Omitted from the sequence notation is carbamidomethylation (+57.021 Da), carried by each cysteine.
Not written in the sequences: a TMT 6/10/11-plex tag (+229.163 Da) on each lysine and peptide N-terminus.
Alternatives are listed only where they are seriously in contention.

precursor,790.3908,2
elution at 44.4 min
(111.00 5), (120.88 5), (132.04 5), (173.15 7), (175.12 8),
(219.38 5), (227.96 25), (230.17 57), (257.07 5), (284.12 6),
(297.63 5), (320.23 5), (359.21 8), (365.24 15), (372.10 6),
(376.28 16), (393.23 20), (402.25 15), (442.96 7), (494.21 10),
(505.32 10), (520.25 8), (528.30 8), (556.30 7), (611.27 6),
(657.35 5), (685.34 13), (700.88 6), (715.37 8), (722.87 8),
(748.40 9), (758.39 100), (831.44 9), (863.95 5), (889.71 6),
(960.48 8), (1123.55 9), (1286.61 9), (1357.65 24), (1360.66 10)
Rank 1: YYEM[+15.9949]NEEK, 0.99
Formula: C64[13C]8H108N12[15N]2O23S
Error: +1.8 ppm
Bonds covered: 6 of 7
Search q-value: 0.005
Organism: Drosophila melanogaster
Precursor neutral mass: 1578.767 Da
Order not shown by the fragments: N5-E6
Fragment matches:
y1	376.28
y2	505.32
y4	748.40
b1	393.23
b2	556.30
b3	685.34
y5-CH4SO	831.44
y6-CH4SO	960.48
y7-CH4SO	1123.55
a1	365.24
a2	528.30
a3	657.35
precursor-CH4SO²⁺	758.39
tag ion	230.17

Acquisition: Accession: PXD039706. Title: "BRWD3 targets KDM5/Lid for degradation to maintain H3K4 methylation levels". The sample was taken from Drosophila melanogaster. Conditions of this sample: material: embryos; time: 18-24 h after egg laying; extract: anti-HA immunoprecipitation; mixed conditions: BRWD3-HA IP and Oregon-R control IP, 3 replicates each. The proteins underwent trypsin digestion. Instrument: Orbitrap Fusion (fragmentation by HCD).